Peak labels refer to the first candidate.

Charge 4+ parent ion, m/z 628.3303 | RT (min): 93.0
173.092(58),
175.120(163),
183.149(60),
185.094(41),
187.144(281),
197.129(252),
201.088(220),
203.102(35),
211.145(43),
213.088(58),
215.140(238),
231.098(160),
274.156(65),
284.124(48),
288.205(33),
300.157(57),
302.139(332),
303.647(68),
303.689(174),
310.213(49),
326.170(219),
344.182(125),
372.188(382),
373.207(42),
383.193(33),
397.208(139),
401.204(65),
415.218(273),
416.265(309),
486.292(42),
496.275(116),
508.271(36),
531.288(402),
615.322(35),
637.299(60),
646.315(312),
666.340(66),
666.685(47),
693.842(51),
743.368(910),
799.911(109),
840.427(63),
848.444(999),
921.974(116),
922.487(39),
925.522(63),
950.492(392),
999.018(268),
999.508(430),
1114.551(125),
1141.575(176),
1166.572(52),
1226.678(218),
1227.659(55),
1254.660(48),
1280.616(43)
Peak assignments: -
Hits: no confident match
Measured neutral mass: 2509.292 Da

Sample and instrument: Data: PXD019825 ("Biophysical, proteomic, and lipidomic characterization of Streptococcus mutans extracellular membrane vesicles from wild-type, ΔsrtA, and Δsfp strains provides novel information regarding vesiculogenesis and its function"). Sample species: Streptococcus mutans serotype C. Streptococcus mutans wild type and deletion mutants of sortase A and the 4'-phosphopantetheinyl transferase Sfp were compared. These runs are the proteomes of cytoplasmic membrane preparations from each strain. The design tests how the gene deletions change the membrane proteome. Sample details: material: cytoplasmic membrane; medium: Terleckyj defined medium; genotype: wild type. The digesting enzyme was trypsin. Instrument | Q Exactive HF.